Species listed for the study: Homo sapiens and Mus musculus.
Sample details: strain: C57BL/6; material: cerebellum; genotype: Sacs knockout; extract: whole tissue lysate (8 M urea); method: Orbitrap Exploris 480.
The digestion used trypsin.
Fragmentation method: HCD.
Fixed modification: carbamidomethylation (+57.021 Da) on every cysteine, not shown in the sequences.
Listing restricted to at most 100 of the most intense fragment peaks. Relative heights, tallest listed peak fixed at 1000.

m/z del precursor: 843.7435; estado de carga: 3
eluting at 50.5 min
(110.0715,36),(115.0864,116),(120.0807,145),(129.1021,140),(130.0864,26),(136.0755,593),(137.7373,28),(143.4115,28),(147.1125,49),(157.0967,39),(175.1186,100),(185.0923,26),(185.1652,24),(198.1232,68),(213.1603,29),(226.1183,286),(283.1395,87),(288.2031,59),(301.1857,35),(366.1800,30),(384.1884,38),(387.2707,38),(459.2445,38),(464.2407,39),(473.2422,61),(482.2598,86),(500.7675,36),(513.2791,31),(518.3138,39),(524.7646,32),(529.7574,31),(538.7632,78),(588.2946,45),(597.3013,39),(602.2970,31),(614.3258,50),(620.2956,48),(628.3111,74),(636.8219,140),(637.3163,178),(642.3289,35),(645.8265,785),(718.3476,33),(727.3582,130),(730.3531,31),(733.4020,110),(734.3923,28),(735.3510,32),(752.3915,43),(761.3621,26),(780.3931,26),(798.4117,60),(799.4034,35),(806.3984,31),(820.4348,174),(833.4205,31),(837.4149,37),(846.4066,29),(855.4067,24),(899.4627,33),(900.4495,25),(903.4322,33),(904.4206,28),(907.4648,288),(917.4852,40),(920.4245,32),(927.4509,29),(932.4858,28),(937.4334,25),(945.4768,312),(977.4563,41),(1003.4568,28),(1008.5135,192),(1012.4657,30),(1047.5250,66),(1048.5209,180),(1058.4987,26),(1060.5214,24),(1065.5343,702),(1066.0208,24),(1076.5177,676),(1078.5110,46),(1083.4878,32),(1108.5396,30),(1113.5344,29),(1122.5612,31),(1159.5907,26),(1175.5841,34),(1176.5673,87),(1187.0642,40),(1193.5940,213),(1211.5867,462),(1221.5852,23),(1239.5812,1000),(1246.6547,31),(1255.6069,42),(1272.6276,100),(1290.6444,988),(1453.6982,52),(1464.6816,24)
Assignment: GVAERTPSFMYPQGTSSSQMVLR, secure, 99%
Chemical formula: C108H173N31O35S2
Monoisotopic mass: 2528.2152 Da
Error: -2.6 ppm
Cleavages seen: 17 of 22
Annotated peaks: b_11 1239.5812, y_12 1290.6444, y_12^2+ 645.8265, y_10 1065.5343, b_10 1076.5177, immonium Y 136.0755, a_11 1211.5867, b_9 945.4768, y_8 907.4648, int. PQ 226.1183, y_11 1193.5940, y_9 1008.5135, a_10 1048.5209, y_12-NH3^2+ 637.3163, y_7 820.4348, immonium F 120.0807, a_2 129.1021, y_12-H2O^2+ 636.8219, y_13^2+ 727.3582, y_6 733.4020, y_1 175.1186, y_12-H2O 1272.6276, int. PQG 283.1395, y_11-NH3 1176.5673, b_10^2+ 538.7632, int. PQ-CO 198.1232, y_10-H2O 1047.5250, b_9^2+ 473.2422, b_8 798.4117, y_2 288.2031, y_13 1453.6982, b_6 614.3258, b_11^2+ 620.2956, y_19-NH3^2+ 1078.5110, y_11-H2O^2+ 588.2946, a_9 917.4852, y_21^2+ 1187.0642, b_9-H2O^2+ 464.2407, y_11^2+ 597.3013, y_4 518.3138, b_2 157.0967, y_3 387.2707, int. PQGT 384.1884, y_11-H2O 1175.5841, y_13-H2O^2+ 718.3476, b_10-H2O^2+ 529.7574, b_5 513.2791, int. VL 213.1603, b_14^2+ 761.3621, int. PS 185.0923, b_10-H2O 1058.4987, b_8-H2O 780.3931, int. VL-CO 185.1652, b_16^2+ 855.4067, b_13 1464.6816